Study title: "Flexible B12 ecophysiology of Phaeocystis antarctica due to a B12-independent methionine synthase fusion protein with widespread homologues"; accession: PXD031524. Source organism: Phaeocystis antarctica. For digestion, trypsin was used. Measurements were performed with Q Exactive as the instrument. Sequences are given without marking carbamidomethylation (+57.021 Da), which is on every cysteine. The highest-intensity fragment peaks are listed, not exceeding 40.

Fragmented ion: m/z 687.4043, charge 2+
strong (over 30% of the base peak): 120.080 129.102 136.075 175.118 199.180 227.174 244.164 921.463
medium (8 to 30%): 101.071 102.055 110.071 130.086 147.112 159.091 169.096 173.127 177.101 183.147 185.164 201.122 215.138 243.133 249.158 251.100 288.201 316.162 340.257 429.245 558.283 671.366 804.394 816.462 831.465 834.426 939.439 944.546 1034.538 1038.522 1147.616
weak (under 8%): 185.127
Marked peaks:
y(1): 147.112
y(2): 244.164
y(4): 429.245
y(5): 558.283
y(6): 671.366
y(7): 834.426
y(8): 921.463
y(9): 1034.538
y(10): 1147.616
b(2): 227.174
b(3): 340.257
y(1)-H2O: 129.102
y(1)-NH3: 130.086
a(2): 199.180
internal LS-CO: 173.127
internal LS: 201.122
internal LE-CO: 215.138
internal LE: 243.133
internal SY: 251.100
Imm-Q: 101.071
Imm-E: 102.055
Imm-Y: 136.075
Best hit: LLLLSYLEGQPK
Estimated confidence: 0.99
Next best: none
Modified residues: none
Calculated monoisotopic mass: 1372.7966 Da
Precursor error: -1.9 ppm
Matched intensity: 68%
Cleavages seen: 9 of 11
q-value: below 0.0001